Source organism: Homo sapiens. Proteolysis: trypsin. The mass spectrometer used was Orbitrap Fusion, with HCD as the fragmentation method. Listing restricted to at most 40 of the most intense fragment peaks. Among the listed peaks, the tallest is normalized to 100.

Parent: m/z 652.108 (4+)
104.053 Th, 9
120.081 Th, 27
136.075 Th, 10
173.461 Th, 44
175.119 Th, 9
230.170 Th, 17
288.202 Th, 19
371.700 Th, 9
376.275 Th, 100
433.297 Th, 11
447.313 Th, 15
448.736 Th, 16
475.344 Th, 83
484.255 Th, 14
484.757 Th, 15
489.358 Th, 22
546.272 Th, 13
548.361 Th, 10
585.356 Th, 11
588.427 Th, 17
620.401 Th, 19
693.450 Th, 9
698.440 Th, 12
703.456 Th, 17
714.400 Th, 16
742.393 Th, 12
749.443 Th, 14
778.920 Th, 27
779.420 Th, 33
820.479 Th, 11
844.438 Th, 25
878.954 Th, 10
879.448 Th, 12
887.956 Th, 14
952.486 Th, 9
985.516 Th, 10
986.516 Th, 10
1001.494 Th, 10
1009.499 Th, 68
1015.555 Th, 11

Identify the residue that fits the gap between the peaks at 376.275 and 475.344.
It works out to 99.069, which fits valine (V) (residue mass 99.068).

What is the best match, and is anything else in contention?
(tmt)-NLQLLMDRVDEMSQDIVK(tmt)
How sure: 99%

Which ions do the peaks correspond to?
376.28 = y1, 475.34 = y2, 588.43 = y3, 703.46 = y4, 585.36 = b3, 698.44 = b4, 714.40 = b10++, 778.92 = b11++, 844.44 = b12++, 887.96 = b13++, 1009.50 = b15++, 878.95 = b13-H2O++, 879.45 = b13-NH3++, 104.05 = immonium M, 230.17 = intact tag, 779.42 = b11++ iso1